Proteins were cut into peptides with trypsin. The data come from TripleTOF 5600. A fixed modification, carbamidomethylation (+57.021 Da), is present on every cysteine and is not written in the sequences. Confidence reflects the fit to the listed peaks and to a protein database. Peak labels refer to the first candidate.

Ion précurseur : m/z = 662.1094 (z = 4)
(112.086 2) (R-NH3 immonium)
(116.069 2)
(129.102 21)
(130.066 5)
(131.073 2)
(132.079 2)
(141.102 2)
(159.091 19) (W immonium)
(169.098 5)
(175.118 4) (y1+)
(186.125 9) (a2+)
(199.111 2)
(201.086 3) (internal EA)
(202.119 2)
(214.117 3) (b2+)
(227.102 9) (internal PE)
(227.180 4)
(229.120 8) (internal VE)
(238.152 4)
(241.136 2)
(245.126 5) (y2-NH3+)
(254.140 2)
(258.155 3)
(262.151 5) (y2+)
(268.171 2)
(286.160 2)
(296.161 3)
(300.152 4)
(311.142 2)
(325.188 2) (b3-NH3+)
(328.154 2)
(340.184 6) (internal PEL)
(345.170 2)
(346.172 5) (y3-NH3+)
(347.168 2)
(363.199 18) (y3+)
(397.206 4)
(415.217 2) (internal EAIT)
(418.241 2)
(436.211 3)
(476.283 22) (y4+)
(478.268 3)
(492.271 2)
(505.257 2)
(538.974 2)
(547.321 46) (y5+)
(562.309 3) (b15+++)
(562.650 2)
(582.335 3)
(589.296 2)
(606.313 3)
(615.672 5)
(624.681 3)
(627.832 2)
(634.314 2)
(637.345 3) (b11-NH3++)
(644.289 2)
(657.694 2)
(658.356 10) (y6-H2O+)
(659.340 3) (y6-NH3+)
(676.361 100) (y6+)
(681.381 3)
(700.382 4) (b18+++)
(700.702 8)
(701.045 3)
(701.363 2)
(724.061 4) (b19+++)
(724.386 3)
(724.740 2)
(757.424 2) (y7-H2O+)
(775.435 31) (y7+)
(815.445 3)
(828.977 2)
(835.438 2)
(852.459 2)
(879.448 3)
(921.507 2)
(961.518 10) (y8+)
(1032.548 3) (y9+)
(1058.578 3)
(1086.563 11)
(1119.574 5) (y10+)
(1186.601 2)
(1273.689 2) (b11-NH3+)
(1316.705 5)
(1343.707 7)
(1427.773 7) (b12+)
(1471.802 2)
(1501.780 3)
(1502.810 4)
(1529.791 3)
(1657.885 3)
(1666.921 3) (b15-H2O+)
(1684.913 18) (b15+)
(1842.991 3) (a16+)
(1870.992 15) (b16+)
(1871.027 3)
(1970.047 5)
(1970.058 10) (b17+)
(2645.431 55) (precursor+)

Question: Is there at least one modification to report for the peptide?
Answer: No.

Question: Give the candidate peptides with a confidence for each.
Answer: {"NVKPELLENRPHVSAWVEAITSR": "confident"}

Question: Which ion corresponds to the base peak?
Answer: m/z 676.361 represents y6+, namely the last 6 residues (EAITSR), charge 1+.

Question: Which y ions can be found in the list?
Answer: y1, y2, y3, y4, y5, y6, y7, y8, y9 and y10.

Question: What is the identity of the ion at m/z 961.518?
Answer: Assignment for m/z 961.518: y8+, i.e. the last 8 residues (WVEAITSR), charge 1+.